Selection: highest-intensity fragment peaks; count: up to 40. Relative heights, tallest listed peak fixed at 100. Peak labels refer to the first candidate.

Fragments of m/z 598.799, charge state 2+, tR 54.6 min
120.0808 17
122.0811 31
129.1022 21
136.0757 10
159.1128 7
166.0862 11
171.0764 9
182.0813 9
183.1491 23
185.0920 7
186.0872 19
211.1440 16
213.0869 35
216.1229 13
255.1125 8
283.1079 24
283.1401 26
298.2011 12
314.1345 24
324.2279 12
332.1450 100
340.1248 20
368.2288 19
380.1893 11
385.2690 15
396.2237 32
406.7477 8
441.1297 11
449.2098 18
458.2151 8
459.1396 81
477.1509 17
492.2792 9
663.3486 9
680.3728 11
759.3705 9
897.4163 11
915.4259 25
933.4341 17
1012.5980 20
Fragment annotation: 332.1450 -> y3 +PDT, 186.0872 -> b2 +AN, 283.1401 -> b3 +P, 396.2237 -> b4 +I, 680.3728 -> b7 +IGN, 314.1345 -> y3-H2O, 492.2792 -> b5-NH3, 663.3486 -> b7-NH3, 368.2288 -> a4, 324.2279 -> PII internal
Interpretation: ANPIIGNGGAPDT
Assignment confidence: fairly confident
Monoisotopic mass: 1195.5833 Da | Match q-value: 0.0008 | Protein: Carbamoyl-phosphate synthase [ammonia], mitochondrial (CPS1, P31327) | Measured neutral mass: 1195.583 Da | Order not shown by the fragments: A1-N2, I5-N7, G8-A10, P11-T13

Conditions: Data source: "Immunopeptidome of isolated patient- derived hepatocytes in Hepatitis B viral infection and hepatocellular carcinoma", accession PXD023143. Sample source (organism): Homo sapiens. Digestion: none; peptides measured without protease treatment. MS/MS on Orbitrap Fusion Lumos, fragmentation by HCD.